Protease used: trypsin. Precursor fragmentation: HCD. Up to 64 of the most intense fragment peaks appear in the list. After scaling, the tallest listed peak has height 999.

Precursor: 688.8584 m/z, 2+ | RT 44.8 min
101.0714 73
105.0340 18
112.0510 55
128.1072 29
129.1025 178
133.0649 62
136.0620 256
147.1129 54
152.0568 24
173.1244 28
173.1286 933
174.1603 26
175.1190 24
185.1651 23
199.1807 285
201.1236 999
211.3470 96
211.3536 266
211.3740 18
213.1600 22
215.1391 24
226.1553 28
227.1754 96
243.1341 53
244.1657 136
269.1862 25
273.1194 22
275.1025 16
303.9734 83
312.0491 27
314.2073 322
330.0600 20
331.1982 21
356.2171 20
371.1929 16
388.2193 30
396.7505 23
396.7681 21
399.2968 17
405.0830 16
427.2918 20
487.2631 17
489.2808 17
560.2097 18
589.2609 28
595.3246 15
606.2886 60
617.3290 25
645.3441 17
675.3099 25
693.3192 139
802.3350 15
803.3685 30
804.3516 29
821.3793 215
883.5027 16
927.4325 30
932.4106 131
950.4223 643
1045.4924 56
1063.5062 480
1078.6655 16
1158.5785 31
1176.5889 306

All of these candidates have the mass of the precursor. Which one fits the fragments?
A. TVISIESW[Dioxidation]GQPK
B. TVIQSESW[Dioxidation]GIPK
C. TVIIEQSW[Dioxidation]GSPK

C: TVIIEQSW[Dioxidation]GSPK. b and y ions that find a matching peak: 6 for A, 6 for B and 13 for C.

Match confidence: highly likely, 90%
What each peak is: Q immonium = 101.0714; y(1)-18 = 129.1025; y(1) = 147.1129; a(2) = 173.1286; int. VI-28 = 185.1651; int. II-28 = 199.1807; b(2) = 201.1236; int. VI = 213.1600; int. IE-28 = 215.1391; y(2)-18 = 226.1553; int. II = 227.1754; int. IE = 243.1341; y(2) = 244.1657; b(3) = 314.2073; y(3) = 331.1982; int. IIE = 356.2171; y(4)-17 = 371.1929; y(4) = 388.2193; a(4) = 399.2968; b(4) = 427.2918; y(5)-17 = 589.2609; y(5) = 606.2886; y(6)-18 = 675.3099; y(6) = 693.3192; y(7)-18 = 803.3685; y(7)-17 = 804.3516; y(7) = 821.3793; y(8)-18 = 932.4106; y(8) = 950.4223; y(9)-18 = 1045.4924; y(9) = 1063.5062; y(10)-18 = 1158.5785; y(10) = 1176.5889